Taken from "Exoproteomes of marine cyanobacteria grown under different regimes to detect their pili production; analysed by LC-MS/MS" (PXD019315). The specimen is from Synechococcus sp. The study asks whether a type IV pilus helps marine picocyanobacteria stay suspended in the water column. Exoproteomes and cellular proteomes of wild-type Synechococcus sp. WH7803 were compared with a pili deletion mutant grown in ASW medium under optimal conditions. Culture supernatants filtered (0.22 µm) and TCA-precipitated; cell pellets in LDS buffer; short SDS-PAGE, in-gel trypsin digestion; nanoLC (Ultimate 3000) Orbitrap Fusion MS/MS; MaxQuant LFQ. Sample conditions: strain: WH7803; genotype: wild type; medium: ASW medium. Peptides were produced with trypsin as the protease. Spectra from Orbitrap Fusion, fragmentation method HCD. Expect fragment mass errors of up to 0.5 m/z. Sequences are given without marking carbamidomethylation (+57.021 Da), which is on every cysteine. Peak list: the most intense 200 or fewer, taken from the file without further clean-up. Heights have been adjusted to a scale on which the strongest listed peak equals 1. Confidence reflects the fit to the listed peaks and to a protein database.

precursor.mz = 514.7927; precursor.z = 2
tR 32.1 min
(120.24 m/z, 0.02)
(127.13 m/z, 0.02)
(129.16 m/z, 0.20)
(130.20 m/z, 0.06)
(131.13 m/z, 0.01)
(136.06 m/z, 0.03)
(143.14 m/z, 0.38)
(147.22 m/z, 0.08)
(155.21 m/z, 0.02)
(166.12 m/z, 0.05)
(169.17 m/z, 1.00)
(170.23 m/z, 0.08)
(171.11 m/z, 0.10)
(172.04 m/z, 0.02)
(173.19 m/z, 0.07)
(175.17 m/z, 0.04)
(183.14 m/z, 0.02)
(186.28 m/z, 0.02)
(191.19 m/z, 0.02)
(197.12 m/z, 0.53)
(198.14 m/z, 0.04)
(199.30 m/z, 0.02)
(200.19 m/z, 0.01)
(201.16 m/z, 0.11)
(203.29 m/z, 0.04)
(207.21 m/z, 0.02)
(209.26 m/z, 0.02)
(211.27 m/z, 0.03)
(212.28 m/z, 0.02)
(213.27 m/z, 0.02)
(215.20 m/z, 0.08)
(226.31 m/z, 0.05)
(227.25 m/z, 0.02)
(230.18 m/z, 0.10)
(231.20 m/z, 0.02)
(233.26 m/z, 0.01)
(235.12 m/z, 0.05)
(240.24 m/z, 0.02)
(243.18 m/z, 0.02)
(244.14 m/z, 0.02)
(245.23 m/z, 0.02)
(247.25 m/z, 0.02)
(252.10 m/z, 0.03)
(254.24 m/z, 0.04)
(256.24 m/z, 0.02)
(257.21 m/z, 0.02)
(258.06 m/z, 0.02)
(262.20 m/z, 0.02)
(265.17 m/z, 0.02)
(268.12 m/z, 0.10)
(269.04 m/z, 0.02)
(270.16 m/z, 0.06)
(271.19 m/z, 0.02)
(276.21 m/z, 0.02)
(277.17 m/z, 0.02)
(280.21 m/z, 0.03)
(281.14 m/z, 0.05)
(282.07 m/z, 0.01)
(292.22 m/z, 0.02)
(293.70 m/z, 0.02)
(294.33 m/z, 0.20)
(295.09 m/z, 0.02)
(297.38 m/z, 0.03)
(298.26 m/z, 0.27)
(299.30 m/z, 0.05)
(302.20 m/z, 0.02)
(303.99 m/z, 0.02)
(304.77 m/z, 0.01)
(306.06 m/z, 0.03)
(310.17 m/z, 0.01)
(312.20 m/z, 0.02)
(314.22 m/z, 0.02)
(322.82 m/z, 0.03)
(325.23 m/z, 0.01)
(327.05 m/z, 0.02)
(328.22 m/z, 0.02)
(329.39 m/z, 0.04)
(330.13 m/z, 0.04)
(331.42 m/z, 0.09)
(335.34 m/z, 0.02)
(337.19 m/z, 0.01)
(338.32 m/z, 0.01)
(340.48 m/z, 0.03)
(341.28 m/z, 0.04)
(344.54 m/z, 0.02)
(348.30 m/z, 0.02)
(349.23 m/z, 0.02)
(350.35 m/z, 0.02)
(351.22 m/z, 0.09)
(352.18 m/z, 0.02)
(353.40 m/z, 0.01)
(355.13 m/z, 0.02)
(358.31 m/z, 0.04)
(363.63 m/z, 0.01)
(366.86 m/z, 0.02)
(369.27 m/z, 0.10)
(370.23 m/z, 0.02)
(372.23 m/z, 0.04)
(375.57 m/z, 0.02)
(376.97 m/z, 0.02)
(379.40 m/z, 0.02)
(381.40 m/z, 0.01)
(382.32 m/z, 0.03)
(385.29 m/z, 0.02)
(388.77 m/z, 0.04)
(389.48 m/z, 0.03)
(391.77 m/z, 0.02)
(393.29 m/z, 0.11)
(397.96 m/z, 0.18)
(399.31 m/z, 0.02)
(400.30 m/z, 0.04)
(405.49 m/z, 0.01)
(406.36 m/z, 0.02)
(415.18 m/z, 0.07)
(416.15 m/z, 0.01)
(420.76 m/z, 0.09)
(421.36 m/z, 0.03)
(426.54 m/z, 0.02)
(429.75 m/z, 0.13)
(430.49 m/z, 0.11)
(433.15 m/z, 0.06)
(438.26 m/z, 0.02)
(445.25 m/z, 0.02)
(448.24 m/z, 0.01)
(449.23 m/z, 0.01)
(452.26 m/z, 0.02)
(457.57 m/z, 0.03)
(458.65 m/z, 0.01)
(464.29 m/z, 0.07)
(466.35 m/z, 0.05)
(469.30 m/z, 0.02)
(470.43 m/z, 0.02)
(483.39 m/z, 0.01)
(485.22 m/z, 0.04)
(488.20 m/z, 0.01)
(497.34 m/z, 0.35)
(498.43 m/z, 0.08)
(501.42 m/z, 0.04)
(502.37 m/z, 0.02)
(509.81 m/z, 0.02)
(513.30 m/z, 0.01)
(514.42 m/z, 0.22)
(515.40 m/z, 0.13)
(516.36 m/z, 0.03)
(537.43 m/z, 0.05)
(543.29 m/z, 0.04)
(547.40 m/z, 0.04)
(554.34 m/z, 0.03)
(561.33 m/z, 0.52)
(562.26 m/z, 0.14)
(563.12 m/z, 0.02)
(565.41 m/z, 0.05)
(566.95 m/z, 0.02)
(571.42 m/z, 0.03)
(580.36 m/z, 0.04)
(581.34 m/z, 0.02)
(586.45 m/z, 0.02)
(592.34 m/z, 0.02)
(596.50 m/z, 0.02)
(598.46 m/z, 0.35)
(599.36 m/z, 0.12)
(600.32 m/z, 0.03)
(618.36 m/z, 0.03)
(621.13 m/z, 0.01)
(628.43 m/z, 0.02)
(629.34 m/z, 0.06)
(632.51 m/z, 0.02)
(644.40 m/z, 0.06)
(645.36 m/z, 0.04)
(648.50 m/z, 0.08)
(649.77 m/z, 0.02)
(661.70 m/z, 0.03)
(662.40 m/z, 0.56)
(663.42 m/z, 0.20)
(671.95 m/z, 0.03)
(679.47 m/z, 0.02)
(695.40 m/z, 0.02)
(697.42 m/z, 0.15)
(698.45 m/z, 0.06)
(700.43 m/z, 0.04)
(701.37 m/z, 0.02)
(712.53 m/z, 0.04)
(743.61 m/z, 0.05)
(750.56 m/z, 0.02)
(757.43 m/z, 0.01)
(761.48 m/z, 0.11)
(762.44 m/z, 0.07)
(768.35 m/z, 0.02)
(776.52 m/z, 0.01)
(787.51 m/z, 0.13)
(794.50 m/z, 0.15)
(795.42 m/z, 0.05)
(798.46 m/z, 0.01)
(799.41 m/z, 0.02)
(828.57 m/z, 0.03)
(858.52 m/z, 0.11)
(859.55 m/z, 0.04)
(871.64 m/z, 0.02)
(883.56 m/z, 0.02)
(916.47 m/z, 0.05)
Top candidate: AVPVTPAVM(ox)K
Posterior probability: 99%
Modified residues: oxidation on M9
Molecular formula: C46H81N11O13S
Calculated monoisotopic mass: 1027.5736 Da
Mass error: -2.7 ppm
Explained intensity: 28%
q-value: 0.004
Observed mass: 1027.571 Da
Peak assignments: 662.40: y_6; 561.33: y_5; 143.14: a_2; 129.16: y_1-H2O; 663.42: y_6 iso1; 294.33: y_2; 562.26: y_5 iso1; 429.75: y_8²⁺; 761.48: y_7; 393.29: y_3; 858.52: y_8; 171.11: b_2; 268.12: b_3; 420.76: y_8-H2O²⁺; 147.22: y_1; 464.29: y_4; 644.40: y_6-H2O; 565.41: b_6; 859.55: y_8 iso1; 547.40: b_6-H2O; 618.36: b_7-H2O; 276.21: y_2-H2O; 349.23: b_4-H2O